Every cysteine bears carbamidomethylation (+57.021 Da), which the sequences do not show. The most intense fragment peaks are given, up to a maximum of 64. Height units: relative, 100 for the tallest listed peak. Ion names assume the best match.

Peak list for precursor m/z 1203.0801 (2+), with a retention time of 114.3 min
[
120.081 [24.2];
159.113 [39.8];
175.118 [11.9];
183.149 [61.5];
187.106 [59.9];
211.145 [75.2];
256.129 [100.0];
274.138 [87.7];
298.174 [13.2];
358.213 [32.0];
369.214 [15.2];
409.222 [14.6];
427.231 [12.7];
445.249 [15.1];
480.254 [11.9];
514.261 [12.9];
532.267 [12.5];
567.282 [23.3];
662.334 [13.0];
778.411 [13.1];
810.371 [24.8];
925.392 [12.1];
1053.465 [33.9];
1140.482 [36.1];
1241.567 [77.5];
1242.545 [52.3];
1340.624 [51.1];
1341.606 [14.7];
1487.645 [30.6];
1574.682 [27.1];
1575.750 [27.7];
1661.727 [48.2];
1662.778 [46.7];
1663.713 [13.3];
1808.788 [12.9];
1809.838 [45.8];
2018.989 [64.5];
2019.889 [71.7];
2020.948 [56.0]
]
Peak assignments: 175.12 is y1; 409.22 is y3; 480.25 is y4; 567.28 is y5; 810.37 is y7; 925.39 is y8; 1053.47 is y9; 1140.48 is y10; 1487.65 is y13; 1574.68 is y14; 1661.73 is y15; 1808.79 is y16; 187.11 is b2; 274.14 is b3; 256.13 is b3-H2O; 369.21 is b4-H2O; 159.11 is a2; 298.17 is internal SLP; 120.08 is imm. F
Best match: SVSLPIFSSFVTSQDENSASFR (secure, 99%)
Elemental formula: C106H161N27O37
Theoretical neutral mass: 2404.1547 Da
Precursor mass error: -3.7 ppm
Backbone bonds with an ion: 14 of 21
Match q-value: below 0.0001
Order not fixed by the main ion series: S1-V2, L4-I6, F10-T12, E16-N17, S20-F21

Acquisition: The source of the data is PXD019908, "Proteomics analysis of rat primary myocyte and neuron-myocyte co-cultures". The material is from Rattus norvegicus. Cleaved with trypsin. Mass spectrometer: Q Exactive.